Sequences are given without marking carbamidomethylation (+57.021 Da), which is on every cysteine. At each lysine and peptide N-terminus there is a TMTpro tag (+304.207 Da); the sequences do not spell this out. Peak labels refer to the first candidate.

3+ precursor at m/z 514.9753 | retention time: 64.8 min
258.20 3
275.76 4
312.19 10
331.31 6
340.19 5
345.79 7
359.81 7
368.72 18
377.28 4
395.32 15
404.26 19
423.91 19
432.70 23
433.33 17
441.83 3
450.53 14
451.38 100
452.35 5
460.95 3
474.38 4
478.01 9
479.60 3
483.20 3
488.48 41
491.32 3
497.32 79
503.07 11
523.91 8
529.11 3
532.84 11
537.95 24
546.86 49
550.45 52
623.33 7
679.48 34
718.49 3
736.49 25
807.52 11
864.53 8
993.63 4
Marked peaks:
y2 2+ 275.76
b2 2+ 312.19
y3 2+ 340.19
b3 2+ 368.72
y4-H2O 2+ 395.32
y4 2+ 404.26
b4-H2O 2+ 423.91
b4 2+ 432.70
y1 451.38
y1 isotope 452.35
y5 2+ 460.95
b5-H2O 2+ 488.48
b5 2+ 497.32
b6-H2O 2+ 537.95
b6 2+ 546.86
y2 550.45
b2 623.33
y3 679.48
b3-H2O 718.49
b3 736.49
y4 807.52
b4 864.53
b5 993.63
Suggested sequence: QW(+3.99)LQEVK, probability 0.90
Modifications: oxidation to kynurenine on W2
Chemical formula: C58[13C]14H117N13[15N]4O19
Calculated monoisotopic mass: 1541.9063 Da
Matched intensity: 83%
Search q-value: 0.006
From protein: Aspartate aminotransferase, mitochondrial (GOT2, P00505)
Location: 339-345
Order not shown by the fragments: Q1-W2

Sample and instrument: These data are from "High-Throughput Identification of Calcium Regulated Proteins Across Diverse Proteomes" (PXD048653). The sample under study is from Homo sapiens. Proteolysis was carried out with trypsin. The fragmentation method was CID, and the measurements were made on Orbitrap Eclipse. Fragments were measured at unit resolution, so match them within 0.5 m/z.